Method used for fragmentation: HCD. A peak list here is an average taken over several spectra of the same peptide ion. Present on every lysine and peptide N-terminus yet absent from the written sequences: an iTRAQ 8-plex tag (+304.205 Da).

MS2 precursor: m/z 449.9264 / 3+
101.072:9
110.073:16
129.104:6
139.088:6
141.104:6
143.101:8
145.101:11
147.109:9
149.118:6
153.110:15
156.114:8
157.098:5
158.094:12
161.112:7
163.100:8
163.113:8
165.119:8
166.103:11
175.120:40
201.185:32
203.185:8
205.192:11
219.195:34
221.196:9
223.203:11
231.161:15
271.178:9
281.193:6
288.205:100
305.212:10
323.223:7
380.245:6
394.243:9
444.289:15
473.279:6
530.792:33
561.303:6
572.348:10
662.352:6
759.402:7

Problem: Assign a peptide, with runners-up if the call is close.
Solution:
1. RQPTASDLR - very strong

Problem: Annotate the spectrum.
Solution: y2 288.205; y1 175.120; b7++ 530.792; b1++ 231.161; y1-NH3 158.094; cleaved tag 305.212; b2-NH3 572.348; imm. Q 101.072; b4++ 394.243; y2-NH3 271.178; y7 759.402; b6++ 473.279; y5 561.303; y6 662.352

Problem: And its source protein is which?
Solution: Phosphate-specific transport system accessory protein PhoU (phoU, P0A9K7), residues 79 to 87.